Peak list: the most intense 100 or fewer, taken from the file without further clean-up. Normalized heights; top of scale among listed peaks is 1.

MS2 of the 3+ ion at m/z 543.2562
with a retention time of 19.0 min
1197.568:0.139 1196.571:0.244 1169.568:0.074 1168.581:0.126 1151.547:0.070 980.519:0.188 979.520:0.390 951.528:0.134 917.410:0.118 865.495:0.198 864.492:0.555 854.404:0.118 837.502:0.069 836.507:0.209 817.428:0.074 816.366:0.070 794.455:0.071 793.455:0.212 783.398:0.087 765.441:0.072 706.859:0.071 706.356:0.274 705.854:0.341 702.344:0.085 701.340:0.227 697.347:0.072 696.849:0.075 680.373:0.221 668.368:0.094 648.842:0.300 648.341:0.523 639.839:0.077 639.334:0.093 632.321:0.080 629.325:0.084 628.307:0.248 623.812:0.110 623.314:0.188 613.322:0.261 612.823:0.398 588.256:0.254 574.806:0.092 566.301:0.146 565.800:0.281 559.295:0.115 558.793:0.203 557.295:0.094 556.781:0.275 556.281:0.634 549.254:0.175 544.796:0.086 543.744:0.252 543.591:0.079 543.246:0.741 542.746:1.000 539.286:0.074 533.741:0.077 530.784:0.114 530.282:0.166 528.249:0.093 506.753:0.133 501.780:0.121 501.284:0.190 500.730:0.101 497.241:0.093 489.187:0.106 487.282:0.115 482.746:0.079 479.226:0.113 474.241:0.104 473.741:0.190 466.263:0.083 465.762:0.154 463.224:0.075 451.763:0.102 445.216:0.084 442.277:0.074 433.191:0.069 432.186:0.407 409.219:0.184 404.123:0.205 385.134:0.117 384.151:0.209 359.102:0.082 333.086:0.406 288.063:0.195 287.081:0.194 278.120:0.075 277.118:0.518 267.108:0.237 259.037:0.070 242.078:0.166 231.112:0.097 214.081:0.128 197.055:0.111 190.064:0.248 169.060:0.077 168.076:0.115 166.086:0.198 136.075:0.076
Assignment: [Carbamidomethyl]-C[Carbamidomethyl]DALTRPEPVHEF - fairly confident, 85%
Modified residues: carbamidomethylation on the N-terminus and carbamidomethylation on C1
Chemical formula: C70H106N20O23S
Theoretical neutral mass: 1626.7460 Da
Precursor error: +0.4 ppm
Intensity explained: 38%
Cleavages seen: 9 of 12
Source protein: ADAMTS-like protein 2 (Adamtsl2, Q7TSK7)
Location: 610-622
Precursor neutral mass: 1626.747 Da
Ions assigned:
166.09: y1
190.06: a1
277.12: y2-H2O
278.12: y2-H2O isotope
333.09: b2
404.12: b3
432.19: y3
433.19: y3 isotope
442.28: internal ALTR
497.24: y8-NH3++
500.73: b8++
549.25: b9++
556.28: y9++
556.78: y9++ isotope
612.82: y10++
613.32: y10++ isotope
628.31: y5
639.33: y11-H2O++
639.84: y11-H2O++ isotope
648.34: y11++
648.84: y11++ isotope
696.85: y12-H2O++
697.35: y12-H2O++ isotope
705.85: y12++
706.36: y12++ isotope
706.86: y12++ 2nd isotope
854.40: y7
1168.58: a10
1196.57: b10
1197.57: b10 isotope

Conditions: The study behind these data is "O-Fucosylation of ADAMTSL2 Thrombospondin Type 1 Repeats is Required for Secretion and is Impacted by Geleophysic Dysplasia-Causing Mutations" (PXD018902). Species: Mus musculus. Ni-NTA-purified ADAMTSL2-Myc-6xHis denatured in urea, reduced with TCEP, alkylated with iodoacetamide, digested with trypsin or chymotrypsin, ZipTip desalted; nano-LC C18 30 min gradient, Q Exactive positive mode, top-10 HCD data-dependent MS/MS. Digestion protease: chymotrypsin. These are HCD spectra acquired on Q Exactive.